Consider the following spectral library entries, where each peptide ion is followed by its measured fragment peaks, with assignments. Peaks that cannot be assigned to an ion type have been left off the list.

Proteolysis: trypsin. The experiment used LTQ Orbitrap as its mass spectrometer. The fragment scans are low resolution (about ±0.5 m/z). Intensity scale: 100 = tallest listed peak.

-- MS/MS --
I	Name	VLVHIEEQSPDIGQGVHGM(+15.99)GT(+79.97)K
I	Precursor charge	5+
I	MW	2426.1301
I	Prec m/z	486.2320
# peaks
{213.12, 5} (b2);{392.70, 7} (y8-H3PO4++);{394.45, 17} (y11+++);{410.73, 9} (b7++);{465.09, 44} (y13+++);{467.01, 10} (precursor-H3PO4^5);{505.74, 4} (y9++);{509.52, 12} (b9-H2O++);{518.39, 19} (b9++);{534.37, 100} (y10++ or a5)
{590.99, 23} (y11++);{615.57, 10} (b11-H2O++);{624.50, 54} (b11++);{680.85, 4} (b12++);{697.01, 7} (y13++);{1035.60, 5} (b9);{1036.67, 2} (b9 13C)
P(correct): 99%

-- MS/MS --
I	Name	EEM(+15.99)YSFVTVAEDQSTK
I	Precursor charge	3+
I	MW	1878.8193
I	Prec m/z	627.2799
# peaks
{335.26, 16} (y3);{388.06, 14} (b3-H2O);{463.40, 13} (y4);{489.74, 26} (y9++);{493.31, 46} (b8-H2O++);{568.97, 18} (b4);{612.97, 7} (y11++);{652.01, 15} (b11++);{707.32, 53} (y6);{708.37, 12} (y6 13C)
{737.97, 13} (y13++);{778.39, 100} (y7);{779.44, 20} (y7 13C);{877.50, 10} (y8);{902.28, 19} (b7);{985.37, 21} (b8-H2O);{986.34, 15} (b8-H2O 13C);{1003.49, 11} (b8);{1084.43, 12} (b9-H2O)
P(correct): 99%

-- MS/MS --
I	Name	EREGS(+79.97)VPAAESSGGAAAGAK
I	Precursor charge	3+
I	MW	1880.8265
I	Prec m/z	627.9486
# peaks
{369.07, 27} (b7-H3PO4++);{388.80, 61} (y10++);{405.02, 22} (b8-H3PO4++);{440.38, 89} (b9-H3PO4++);{453.45, 60} (y11++);{488.79, 63} (y12++);{504.91, 38} (b10-H3PO4++);{553.58, 87} (b10++);{602.42, 22} (y8);{669.43, 67} (b13++)
{688.89, 100} (b14-H2O++);{755.33, 22} (b17-H3PO4++);{768.70, 53} (b16++);{776.41, 49} (y10);{804.65, 41} (b17++);{977.51, 20} (b9)
P(correct): 99%